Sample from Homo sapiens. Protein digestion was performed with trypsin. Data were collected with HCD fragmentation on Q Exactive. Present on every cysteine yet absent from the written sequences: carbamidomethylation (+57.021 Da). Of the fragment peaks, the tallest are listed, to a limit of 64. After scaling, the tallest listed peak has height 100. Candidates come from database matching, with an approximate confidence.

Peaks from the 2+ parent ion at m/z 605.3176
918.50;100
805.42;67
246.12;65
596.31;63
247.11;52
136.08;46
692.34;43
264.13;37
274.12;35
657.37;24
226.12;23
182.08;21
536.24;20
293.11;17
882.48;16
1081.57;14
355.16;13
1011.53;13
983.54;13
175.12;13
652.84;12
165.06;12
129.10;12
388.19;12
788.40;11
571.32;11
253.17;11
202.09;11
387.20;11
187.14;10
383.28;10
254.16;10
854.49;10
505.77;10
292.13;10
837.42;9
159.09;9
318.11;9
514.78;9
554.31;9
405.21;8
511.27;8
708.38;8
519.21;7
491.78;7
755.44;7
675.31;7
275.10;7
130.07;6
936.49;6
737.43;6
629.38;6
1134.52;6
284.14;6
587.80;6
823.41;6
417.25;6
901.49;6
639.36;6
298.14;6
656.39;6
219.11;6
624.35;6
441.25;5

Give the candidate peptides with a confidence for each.
QYLLRPQEY
Probability correct: 99%

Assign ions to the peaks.
136.08: imm Y, 182.08: y1, 226.12: internal PQ, 254.16: internal RP, 264.13: a2, 274.12: b2-H2O, 292.13: b2, 293.11: y2-H2O, 355.16: internal PQE, 383.28: internal LLR, 387.20: b3-H2O, 388.19: b3-NH3, 405.21: b3, 441.25: b7-H2O++, 505.77: b8-H2O++, 511.27: internal RPQE, 514.78: b8++, 519.21: y4-NH3, 536.24: y4, 596.31: p-H2O++, 656.39: b5-H2O, 657.37: b5-NH3, 675.31: y5-NH3, 692.34: y5, 788.40: y6-NH3, 805.42: y6, 882.48: b7-NH3, 901.49: y7-NH3, 918.50: y7, 1011.53: b8-NH3, 1081.57: y8

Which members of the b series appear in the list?
b2, b3 and b8.

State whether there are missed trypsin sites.
No missed sites.